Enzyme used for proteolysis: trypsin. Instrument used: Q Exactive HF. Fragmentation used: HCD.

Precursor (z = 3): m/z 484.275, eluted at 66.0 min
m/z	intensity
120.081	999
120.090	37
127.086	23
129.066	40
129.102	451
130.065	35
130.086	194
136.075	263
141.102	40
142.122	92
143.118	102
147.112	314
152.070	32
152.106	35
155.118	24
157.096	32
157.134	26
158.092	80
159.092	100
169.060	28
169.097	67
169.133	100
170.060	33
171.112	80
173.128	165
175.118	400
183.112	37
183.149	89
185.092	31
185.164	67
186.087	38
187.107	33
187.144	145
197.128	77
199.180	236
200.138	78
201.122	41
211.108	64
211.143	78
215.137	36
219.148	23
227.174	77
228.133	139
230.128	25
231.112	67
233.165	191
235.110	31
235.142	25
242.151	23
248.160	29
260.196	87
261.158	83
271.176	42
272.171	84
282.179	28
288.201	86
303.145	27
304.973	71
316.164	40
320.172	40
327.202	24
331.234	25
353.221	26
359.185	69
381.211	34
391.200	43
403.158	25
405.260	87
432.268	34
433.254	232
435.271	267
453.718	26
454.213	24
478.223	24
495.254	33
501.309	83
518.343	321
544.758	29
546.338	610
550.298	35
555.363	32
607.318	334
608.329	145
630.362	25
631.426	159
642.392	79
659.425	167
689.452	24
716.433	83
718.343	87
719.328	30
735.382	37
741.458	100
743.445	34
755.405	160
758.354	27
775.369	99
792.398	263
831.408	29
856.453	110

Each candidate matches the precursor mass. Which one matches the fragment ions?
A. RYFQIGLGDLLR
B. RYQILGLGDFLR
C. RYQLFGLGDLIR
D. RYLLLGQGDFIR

Option D, RYLLLGQGDFIR.

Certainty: 99%
Peak annotations: 175.118 is y1, 288.201 is y2, 435.271 is y3, 550.298 is y4, 607.318 is y5, 735.382 is y6, 792.398 is y7, 320.172 is b2, 433.254 is b3, 546.338 is b4, 659.425 is b5, 716.433 is b6, 158.092 is y1-NH3, 271.176 is y2-NH3, 718.343 is y6-NH3, 359.185 is y6-H2O++, 775.369 is y7-NH3, 303.145 is b2-NH3, 642.392 is b5-NH3, 405.260 is a3, 518.343 is a4, 631.426 is a5, 143.118 is int. LG-CO, 171.112 is int. LG, 186.087 is int. GQ, 199.180 is int. LL-CO, 227.174 is int. LL, 233.165 is int. FI-CO, 261.158 is int. FI, 120.081 is immonium F, 136.075 is immonium Y